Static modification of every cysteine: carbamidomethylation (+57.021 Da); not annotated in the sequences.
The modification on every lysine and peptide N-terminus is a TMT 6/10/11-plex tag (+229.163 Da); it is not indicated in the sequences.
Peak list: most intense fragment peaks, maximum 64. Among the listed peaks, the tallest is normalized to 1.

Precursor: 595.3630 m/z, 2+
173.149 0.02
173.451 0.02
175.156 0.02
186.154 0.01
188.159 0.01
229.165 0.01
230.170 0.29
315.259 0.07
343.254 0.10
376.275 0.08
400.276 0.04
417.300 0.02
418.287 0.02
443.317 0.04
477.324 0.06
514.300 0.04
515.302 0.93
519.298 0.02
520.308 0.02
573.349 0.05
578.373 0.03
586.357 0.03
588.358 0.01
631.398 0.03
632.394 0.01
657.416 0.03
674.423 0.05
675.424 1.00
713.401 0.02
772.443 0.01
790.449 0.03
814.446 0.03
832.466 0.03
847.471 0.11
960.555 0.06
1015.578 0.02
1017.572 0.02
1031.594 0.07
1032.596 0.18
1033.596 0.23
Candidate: LGDPTTK - confident, 99%
Mods: only the fixed ones | Chemical formula: C47[13C]8H94N10[15N]2O16 | Calculated mass: 1188.7120 Da | Share of listed intensity explained: 74% | Backbone bonds with an ion: 6 of 6 | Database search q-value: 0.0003 | Measured neutral mass: 1188.711 Da
Fragment matches:
| m/z | ion |
|---|---|
| 230.170 | tag ion |
| 315.259 | a(1) |
| 343.254 | b(1) |
| 376.275 | y(1) |
| 400.276 | b(2) |
| 477.324 | y(2) |
| 515.302 | b(3) |
| 578.373 | y(3) |
| 586.357 | parent-H2O²⁺ |
| 657.416 | y(4)-H2O |
| 675.424 | y(4) |
| 713.401 | b(5) |
| 772.443 | y(5)-H2O |
| 790.449 | y(5) |
| 814.446 | b(6) |
| 847.471 | y(6) |

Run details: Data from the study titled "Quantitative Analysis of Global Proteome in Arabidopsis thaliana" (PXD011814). This one is from Arabidopsis thaliana. Conditions of this sample: material: seedling. The proteins had been digested by trypsin. The instrument was Q Exactive, and the fragmentation method was HCD.